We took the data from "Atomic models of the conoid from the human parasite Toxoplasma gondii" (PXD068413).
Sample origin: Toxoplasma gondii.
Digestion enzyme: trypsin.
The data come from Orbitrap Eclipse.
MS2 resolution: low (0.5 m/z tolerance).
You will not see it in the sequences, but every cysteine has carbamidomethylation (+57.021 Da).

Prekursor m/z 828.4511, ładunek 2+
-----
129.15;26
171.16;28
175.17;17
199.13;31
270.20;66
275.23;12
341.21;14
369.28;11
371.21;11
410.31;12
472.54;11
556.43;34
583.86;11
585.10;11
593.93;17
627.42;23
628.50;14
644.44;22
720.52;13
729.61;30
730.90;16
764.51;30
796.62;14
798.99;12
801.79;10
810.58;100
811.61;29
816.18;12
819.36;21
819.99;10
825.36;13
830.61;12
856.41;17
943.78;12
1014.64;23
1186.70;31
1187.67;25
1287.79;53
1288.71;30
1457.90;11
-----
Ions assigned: 275.23 (y2) | 556.43 (y5) | 627.42 (y6) | 856.41 (y8) | 1014.64 (y10) | 1186.70 (y12) | 593.93 (y12(2+)) | 1287.79 (y13) | 644.44 (y13(2+)) | 1457.90 (y15) | 729.61 (y15(2+)) | 199.13 (b2) | 270.20 (b3) | 369.28 (b4) | 129.15 (y1-H2O) | 371.21 (y3-NH3) | 720.52 (y15-H2O(2+)) | 171.16 (a2) | 341.21 (a4) | 819.36 (precursor-H2O(2+)) | 1187.67 (y12 iso1) | 1288.71 (y13 iso1)
Peptide: VVAVTGDGTNDAPALKK [almost certain, 99%]
Mods: none
Molecular formula: C71H122N20O25
Calculated monoisotopic mass: 1654.8890 Da
Intensity explained: 61%
Bonds covered: 9 of 16
Protein: P-type Cu(+) transporter (PMCAA1, A0A125YSP6)
Stretches of unproven order: G6-D7, G8-T9, N10-D11, P13-L15